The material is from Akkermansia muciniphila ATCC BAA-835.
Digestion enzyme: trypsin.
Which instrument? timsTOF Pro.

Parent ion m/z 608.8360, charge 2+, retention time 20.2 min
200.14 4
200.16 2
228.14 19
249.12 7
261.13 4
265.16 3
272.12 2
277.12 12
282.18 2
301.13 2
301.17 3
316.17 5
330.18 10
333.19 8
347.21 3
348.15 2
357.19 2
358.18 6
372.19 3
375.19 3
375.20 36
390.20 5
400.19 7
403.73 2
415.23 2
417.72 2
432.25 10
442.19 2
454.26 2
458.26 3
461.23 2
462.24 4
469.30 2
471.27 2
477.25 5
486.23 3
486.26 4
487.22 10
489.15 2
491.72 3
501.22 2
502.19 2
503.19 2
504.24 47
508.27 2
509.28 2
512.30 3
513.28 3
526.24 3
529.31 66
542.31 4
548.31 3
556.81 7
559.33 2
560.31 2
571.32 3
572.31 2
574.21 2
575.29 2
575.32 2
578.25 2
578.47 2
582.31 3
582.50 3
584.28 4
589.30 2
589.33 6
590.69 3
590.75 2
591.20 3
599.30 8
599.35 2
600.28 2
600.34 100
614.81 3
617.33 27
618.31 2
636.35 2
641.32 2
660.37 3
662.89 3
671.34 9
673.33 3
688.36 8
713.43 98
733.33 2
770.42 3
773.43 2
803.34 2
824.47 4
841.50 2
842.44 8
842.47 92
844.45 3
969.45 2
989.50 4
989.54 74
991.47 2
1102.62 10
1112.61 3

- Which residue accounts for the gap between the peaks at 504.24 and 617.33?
  Gap: 113.09 | Match: leucine or isoleucine (L/I) | Residue mass: 113.08

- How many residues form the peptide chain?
  Residues: 11.

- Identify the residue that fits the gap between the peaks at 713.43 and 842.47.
  For a gap of 129.04, the match is glutamate (E), with residue mass 129.04.

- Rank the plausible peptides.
  NLFEIAPVGTR (0.99)

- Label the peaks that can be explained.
  y6 600.34, y7 713.43, y8 842.47, y9 989.54, y5 529.31, b4 504.24, b3 375.20, b5 617.33, b2 228.14, internal FE 277.12, y4 432.25, y10 1102.62, b4-NH3 487.22, b6-NH3 671.34, b6 688.36, y3 333.19, internal FE-CO 249.12, b3-NH3 358.18, internal LFE 390.20, y8-H2O 824.47, a2 200.14, b4-H2O 486.23, a3 347.21, internal LFE-H2O 372.19, a6 660.37, y5(2+) 265.16, internal IAP 282.18, b3-H2O 357.19, y4-NH3 415.23

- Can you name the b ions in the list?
  b2, b3, b4, b5 and b6.